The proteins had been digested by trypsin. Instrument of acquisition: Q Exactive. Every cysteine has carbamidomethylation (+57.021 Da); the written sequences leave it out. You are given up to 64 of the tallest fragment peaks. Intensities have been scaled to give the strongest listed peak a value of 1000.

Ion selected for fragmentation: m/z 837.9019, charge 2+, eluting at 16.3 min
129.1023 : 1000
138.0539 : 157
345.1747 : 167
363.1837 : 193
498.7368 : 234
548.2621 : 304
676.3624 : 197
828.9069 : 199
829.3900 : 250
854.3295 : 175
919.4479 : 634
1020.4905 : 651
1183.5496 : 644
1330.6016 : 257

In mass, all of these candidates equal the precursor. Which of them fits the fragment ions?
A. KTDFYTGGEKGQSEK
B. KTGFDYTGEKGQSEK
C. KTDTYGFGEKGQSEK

Best fit: A
Ion matches (b and y): 8 for A, 3 for B and 5 for C.

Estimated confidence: secure
Fragment annotation:
y1-18 129.1023
b3 345.1747
y3 363.1837
y5 548.2621
y6 676.3624
p-18^2+ 828.9069
p-17^2+ 829.3900
y9 919.4479
y10 1020.4905
y11 1183.5496
y12 1330.6016